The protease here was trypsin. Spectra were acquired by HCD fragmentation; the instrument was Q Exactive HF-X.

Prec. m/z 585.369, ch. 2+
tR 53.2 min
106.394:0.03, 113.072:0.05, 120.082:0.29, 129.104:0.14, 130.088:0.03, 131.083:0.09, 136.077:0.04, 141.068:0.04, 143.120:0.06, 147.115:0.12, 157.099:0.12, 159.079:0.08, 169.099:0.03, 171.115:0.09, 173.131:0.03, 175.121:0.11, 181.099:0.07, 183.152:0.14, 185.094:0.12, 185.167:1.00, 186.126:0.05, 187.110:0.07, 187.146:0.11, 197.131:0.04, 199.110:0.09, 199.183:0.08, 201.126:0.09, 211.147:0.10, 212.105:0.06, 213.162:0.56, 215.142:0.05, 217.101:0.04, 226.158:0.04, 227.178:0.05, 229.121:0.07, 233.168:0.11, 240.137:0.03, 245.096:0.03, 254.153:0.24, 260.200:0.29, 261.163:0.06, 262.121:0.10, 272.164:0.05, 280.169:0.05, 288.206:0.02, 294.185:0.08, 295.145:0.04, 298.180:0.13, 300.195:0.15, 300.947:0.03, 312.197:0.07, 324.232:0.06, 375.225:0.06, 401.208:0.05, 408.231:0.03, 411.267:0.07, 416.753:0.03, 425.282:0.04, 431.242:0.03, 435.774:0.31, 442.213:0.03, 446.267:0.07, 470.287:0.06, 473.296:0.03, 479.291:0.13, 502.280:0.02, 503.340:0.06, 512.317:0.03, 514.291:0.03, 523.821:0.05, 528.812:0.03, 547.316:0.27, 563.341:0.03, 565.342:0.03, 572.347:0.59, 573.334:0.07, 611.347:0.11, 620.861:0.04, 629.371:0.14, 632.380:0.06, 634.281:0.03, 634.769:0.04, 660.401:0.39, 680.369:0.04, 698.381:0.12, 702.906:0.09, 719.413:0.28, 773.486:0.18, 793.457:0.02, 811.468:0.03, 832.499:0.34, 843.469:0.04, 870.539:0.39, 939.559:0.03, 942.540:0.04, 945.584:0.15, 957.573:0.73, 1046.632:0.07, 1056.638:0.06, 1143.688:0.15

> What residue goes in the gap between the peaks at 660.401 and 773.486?
The residue matching the gap of 113.085 is leucine or isoleucine (L/I), residue mass 113.084.

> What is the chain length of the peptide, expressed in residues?
Its length is 11 residues.

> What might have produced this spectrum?
LVSPILTADLK
Conf.: 0.99

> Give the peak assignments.
147.115 = y1 | 260.200 = y2 | 375.225 = y3 | 446.267 = y4 | 547.316 = y5 | 660.401 = y6 | 773.486 = y7 | 870.539 = y8 | 435.774 = y8 2+ | 957.573 = y9 | 479.291 = y9 2+ | 1056.638 = y10 | 213.162 = b2 | 300.195 = b3 | 129.104 = y1-H2O | 130.088 = y1-NH3 | 939.559 = y9-H2O | 470.287 = y9-H2O 2+ | 185.167 = a2 | 157.099 = internal SP-CO | 169.099 = internal VS-H2O | 183.152 = internal PI-CO | 185.094 = internal SP | 187.110 = internal VS | 187.146 = internal LT-CO | 197.131 = internal LT-H2O | 199.183 = internal IL-CO | 201.126 = internal DL-CO | 211.147 = internal PI | 215.142 = internal LT | 227.178 = internal IL | 229.121 = internal DL | 280.169 = internal SPI-H2O | 298.180 = internal SPI | 324.232 = internal PIL | 401.208 = internal LTAD | 411.267 = internal SPIL | 425.282 = internal PILT | 611.347 = internal PILTAD

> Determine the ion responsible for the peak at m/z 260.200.
m/z 260.200, ion y2, the last 2 residues (LK), charge 1+.

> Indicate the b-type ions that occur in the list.
b2 and b3.

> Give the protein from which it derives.
Nitrate ABC transporter ATPase (KII88_02730, A0AB35FXN2, Leuconostoc gelidum), residues 184 to 194.

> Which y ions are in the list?
y1, y2, y3, y4, y5, y6, y7, y8, y9 and y10.